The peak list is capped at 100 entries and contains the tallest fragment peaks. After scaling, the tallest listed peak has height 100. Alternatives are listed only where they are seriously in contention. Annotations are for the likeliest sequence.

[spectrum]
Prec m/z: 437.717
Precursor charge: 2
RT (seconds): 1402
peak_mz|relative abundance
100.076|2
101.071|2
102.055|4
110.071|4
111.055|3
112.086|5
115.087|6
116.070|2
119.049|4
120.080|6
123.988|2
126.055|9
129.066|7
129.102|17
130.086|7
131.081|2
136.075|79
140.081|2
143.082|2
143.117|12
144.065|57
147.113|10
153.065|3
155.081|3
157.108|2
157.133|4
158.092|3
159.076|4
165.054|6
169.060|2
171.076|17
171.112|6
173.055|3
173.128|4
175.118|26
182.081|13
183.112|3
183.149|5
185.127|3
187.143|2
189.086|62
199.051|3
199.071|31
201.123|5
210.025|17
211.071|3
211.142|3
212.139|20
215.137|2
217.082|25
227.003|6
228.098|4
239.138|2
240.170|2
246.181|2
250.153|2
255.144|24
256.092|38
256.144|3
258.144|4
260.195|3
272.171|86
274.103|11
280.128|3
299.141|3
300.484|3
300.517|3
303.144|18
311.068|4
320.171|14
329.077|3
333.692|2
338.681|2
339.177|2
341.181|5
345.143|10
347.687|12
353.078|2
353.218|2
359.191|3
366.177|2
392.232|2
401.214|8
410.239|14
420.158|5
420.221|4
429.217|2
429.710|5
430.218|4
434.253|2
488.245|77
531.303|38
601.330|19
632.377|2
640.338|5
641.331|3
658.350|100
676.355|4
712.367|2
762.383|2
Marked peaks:
- 175.118: y1
- 272.171: y2
- 401.214: y3
- 488.245: y4
- 601.330: y5
- 658.350: y6
- 217.082: b2
- 274.103: b3
- 157.108: y1-H2O
- 158.092: y1-NH3
- 255.144: y2-NH3
- 640.338: y6-H2O
- 199.071: b2-H2O
- 256.092: b3-H2O
- 189.086: a2
- 131.081: internal TG-CO
- 143.117: internal GL-CO
- 159.076: internal TG
- 171.112: internal GL
- 173.128: internal LS-CO
- 183.112: internal LS-H2O
- 201.123: internal LS
- 258.144: internal GLS
- 359.191: internal TGLS
- 112.086: imm(R-NH3)
Top hit: DTGLSQ(deam)PR - almost certain
Modifications: deamidation on Q6; Backbone bonds with an ion: 6 of 7; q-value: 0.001; Organism: Homo sapiens; Residues whose order the peaks leave open: D1-T2

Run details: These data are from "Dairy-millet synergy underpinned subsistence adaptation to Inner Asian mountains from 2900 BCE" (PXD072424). The sample is from Homo sapiens. Sample details: material: dental calculus; extract: EDTA demineralization, FASP tryptic digest. Peptides were produced with trypsin as the protease. Acquisition instrument: Q Exactive HF.